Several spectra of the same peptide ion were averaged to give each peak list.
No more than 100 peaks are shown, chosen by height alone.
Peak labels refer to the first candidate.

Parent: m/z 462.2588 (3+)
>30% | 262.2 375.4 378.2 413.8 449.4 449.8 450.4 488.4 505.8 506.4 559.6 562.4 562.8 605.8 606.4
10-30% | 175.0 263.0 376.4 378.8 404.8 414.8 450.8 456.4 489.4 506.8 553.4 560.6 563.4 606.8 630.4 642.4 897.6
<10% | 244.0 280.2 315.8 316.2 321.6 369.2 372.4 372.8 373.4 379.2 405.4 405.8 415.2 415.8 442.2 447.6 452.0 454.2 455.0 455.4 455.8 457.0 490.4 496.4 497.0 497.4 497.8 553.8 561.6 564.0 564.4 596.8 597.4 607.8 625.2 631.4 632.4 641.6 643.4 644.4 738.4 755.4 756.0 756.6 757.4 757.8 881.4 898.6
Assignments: 175.0 -> y1 +R | 262.2 -> y2 +S | 375.4 -> y3 +I | 488.4 -> y4 +I | 559.6 -> y5 +A | 630.4 -> y6 +A | 315.8 -> y6^2 | 372.4 -> y7^2 +I | 642.4 -> b6 | 755.4 -> b7 +I | 378.2 -> b7^2 | 413.8 -> b8^2 +A | 897.6 -> b9 +A | 449.4 -> b9^2 | 562.4 -> b11^2 +II | 605.8 -> b12^2 +S | 404.8 -> b8-H2O^2 | 553.4 -> b11-H2O^2 | 505.8 -> b10^2 or y10^2 | 456.4 -> precursor-H2O^3 | 376.4 -> y3 M+1 | 489.4 -> y4 M+1 | 560.6 -> y5 M+1 | 631.4 -> y6 M+1 | 643.4 -> b6 M+1 | 898.6 -> b9 M+1
Suggested sequence: QMDPAVIAAIISR (confident, 99%)
Modifications: none | Backbone bonds with an ion: 7 of 12 | Order not shown by the fragments: Q1-V6

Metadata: Biological source: Danio rerio. The fragments were produced by CID. Expect fragment mass errors of up to 0.5 m/z.